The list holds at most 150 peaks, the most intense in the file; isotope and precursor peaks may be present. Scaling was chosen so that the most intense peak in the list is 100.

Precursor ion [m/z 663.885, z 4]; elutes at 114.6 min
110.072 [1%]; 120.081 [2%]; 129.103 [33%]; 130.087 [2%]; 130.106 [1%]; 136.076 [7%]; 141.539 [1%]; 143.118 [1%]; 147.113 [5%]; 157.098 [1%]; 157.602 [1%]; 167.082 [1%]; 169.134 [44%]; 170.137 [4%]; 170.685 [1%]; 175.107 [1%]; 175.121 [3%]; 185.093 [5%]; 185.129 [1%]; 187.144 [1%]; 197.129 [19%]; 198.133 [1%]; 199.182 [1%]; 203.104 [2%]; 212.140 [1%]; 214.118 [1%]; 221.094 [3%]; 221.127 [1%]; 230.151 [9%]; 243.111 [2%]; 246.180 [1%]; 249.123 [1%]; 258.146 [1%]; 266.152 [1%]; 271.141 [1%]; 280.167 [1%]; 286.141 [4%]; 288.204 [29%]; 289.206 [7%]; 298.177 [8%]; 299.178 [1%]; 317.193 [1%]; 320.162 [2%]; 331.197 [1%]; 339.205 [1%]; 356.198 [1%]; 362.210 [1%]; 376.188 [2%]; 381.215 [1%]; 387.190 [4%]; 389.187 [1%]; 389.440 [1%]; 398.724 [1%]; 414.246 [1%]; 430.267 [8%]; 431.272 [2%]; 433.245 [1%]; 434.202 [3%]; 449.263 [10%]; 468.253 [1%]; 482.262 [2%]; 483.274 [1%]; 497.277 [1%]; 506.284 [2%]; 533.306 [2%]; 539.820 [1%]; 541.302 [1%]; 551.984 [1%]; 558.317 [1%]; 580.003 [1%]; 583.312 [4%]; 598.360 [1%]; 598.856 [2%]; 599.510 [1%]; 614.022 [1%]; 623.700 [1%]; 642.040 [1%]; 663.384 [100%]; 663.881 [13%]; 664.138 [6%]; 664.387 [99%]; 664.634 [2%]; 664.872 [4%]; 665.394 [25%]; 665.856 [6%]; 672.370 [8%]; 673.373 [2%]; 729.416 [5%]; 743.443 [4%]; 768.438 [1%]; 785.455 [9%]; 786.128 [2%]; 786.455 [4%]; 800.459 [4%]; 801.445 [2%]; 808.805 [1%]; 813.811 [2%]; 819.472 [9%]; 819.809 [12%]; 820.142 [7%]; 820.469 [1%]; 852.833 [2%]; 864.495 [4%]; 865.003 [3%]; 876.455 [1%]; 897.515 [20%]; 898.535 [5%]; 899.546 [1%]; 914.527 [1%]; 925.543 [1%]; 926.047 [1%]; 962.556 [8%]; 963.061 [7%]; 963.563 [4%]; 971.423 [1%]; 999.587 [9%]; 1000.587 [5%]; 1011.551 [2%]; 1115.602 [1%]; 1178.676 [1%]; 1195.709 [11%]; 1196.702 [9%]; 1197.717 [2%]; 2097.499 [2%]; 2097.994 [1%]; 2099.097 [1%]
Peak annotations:
ion	m/z
y1+	147.113
y2+	246.180
y4+	430.267
y6+	672.370
y7+	785.455
y8+	898.535
y9+	999.587
y11+	1195.709
y11++	598.360
y16++	864.495
y18++	962.556
y18+++	642.040
y23+++	819.472
b2+	197.129
b3+	298.177
b7+	729.416
b9+	925.543
b16+++	551.984
y1-H2O+	129.103
y1-NH3+	130.087
y5-NH3+	541.302
y11-NH3+	1178.676
b3-H2O+	280.167
b4-H2O+	381.215
b5-H2O+	482.262
b6-H2O+	583.312
a2+	169.134
internal PS-CO	157.098
internal PS-H2O	167.082
internal TT-CO	175.107
internal PS	185.093
internal TT	203.104
internal TK-H2O	212.140
internal TK	230.151
internal NQ	243.111
internal TTK	331.197
y1-H2O+ M+1	130.106
a2+ M+1	170.137
b2+ M+1	198.133
b3+ M+1	299.178
y4+ M+1	431.272
y6+ M+1	673.373
y7+ M+1	786.455
y23+++ M+1	819.809
y23+++ M+2	820.142
y16++ M+1	865.003
y8+ M+1	899.546
y18++ M+1	963.061
y18++ M+2	963.563
y9+ M+1	1000.587
y11+ M+1	1196.702
Suggested sequence: PVTTTTKPVTTTTKPVTIINQPSVK
Match probability: 0.99
PTMs: none; Molecular formula: C118H206N30O38; Calculated mass: 2651.5109 Da; Explained intensity: 41%; Backbone bonds with an ion: 12 of 24; Protein's organism: Homo sapiens; Neutral mass: 2651.511 Da; Residues the ladder does not order: P1-V2, T4-K7, P8-V9, T10-K14, P15-V16, N20-Q21, P22-S23

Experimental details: The sample under study is from Homo sapiens. Sample details: material: cells; extract: HLA class I bound peptides (immunoprecipitation); fraction: SCX fraction 2. Fragment ions were generated by HCD.